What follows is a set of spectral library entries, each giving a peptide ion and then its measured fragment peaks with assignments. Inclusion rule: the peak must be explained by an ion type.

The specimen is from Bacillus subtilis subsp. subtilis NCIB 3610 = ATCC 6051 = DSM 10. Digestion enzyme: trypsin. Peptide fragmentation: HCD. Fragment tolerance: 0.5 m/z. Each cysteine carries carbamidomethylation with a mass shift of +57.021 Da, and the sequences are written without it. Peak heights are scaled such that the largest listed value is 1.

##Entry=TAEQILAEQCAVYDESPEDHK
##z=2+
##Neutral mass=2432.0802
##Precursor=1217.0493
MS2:
mz[266.15] = 0.14 y2-18
mz[284.20] = 0.61 y2
mz[302.14] = 0.36 b3
mz[399.22] = 0.19 y3
mz[412.22] = 0.15 b4-18
mz[430.14] = 0.99 b4
mz[431.09] = 0.12 b4 M+1
mz[510.19] = 0.11 y4-18
mz[515.17] = 0.34 a5
mz[525.25] = 0.28 b5-18
mz[528.20] = 0.10 y4
mz[543.15] = 1.00 b5
mz[544.23] = 0.09 b5 M+1
mz[607.19] = 0.11 y5-18
mz[625.17] = 0.75 y5
mz[626.14] = 0.22 y5 M+1
mz[628.24] = 0.10 a6
mz[638.30] = 0.26 b6-18
mz[656.11] = 0.37 b6
mz[657.29] = 0.09 b6 M+1
mz[694.14] = 0.07 y6-18
mz[709.26] = 0.17 b7-18
mz[712.20] = 0.60 y6
mz[713.23] = 0.09 y6 M+1
mz[727.42] = 0.39 b7
mz[823.30] = 0.11 y7-18
mz[838.31] = 0.08 b8-18
mz[841.34] = 0.37 y7
mz[856.50] = 0.25 b8
mz[945.90] = 0.09 y16^2+
mz[956.30] = 0.33 y8
mz[957.44] = 0.11 y8 M+1
mz[984.50] = 0.09 b9
mz[1002.48] = 0.10 y17^2+
mz[1101.42] = 0.11 y9-18
mz[1119.41] = 0.71 y9
mz[1120.48] = 0.23 y9 M+1
mz[1144.33] = 0.12 b10 or b20^2+
$$$$
Reliability: almost certain

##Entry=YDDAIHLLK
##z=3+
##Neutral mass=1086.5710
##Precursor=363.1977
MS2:
mz[233.13] = 0.32 b4^2+
mz[251.08] = 0.27 a2
mz[255.93] = 0.10 y4^2+
mz[260.13] = 0.08 y2
mz[261.07] = 0.09 b2-18
mz[312.37] = 0.08 y5^2+
mz[347.90] = 0.08 y6^2+
mz[356.20] = 0.10 y3-17
mz[357.40] = 0.30 precursor-18^3+
mz[373.21] = 1.00 y3
mz[374.22] = 0.12 y3 M+1
mz[405.66] = 0.22 y7^2+ or b7-18^2+
mz[414.43] = 0.51 b7^2+
mz[510.27] = 0.17 y4
mz[511.22] = 0.05 y4 M+1
mz[694.35] = 0.07 y6
$$$$
Reliability: almost certain